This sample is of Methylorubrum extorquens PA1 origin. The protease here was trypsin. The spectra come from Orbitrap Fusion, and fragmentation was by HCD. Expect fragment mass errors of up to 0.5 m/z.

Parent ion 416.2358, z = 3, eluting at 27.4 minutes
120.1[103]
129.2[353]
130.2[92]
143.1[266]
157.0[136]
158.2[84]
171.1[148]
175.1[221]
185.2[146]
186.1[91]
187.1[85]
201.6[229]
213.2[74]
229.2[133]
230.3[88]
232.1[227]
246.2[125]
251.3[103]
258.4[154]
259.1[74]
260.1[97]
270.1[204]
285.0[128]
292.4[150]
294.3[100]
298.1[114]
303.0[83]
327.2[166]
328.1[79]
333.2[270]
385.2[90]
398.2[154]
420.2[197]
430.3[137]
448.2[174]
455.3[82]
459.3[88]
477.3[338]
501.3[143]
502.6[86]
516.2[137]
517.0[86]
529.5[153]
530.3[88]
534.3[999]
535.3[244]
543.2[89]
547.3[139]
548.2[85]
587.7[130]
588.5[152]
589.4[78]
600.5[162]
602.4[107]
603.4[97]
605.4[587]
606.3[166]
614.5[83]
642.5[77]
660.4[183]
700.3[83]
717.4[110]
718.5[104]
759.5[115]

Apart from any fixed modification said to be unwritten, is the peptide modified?
No, there is none to report.

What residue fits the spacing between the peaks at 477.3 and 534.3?
The gap is 57.0, which matches glycine (G), residue mass 57.0.

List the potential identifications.
MKGIVLAGGSGTR - confident, 99%

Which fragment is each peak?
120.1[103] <none>
129.2[353] <none>
130.2[92] <none>
143.1[266] <none>
157.0[136] <none>
158.2[84] <none>
171.1[148] <none>
175.1[221] <y1>
185.2[146] <none>
186.1[91] <none>
187.1[85] <none>
201.6[229] <none>
213.2[74] <none>
229.2[133] <none>
230.3[88] <none>
232.1[227] <none>
246.2[125] <none>
251.3[103] <none>
258.4[154] <none>
259.1[74] <none>
260.1[97] <b2>
270.1[204] <none>
285.0[128] <none>
292.4[150] <none>
294.3[100] <none>
298.1[114] <none>
303.0[83] <none>
327.2[166] <none>
328.1[79] <none>
333.2[270] <y3>
385.2[90] <none>
398.2[154] <none>
420.2[197] <y4>
430.3[137] <b4>
448.2[174] <none>
455.3[82] <none>
459.3[88] <none>
477.3[338] <y5>
501.3[143] <a5>
502.6[86] <none>
516.2[137] <none>
517.0[86] <none>
529.5[153] <none>
530.3[88] <none>
534.3[999] <y6>
535.3[244] <y6 isotope>
543.2[89] <none>
547.3[139] <none>
548.2[85] <none>
587.7[130] <none>
588.5[152] <none>
589.4[78] <none>
600.5[162] <none>
602.4[107] <none>
603.4[97] <none>
605.4[587] <y7>
606.3[166] <y7 isotope>
614.5[83] <none>
642.5[77] <b6>
660.4[183] <none>
700.3[83] <none>
717.4[110] <none>
718.5[104] <none>
759.5[115] <none>

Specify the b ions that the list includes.
b2, b4 and b6.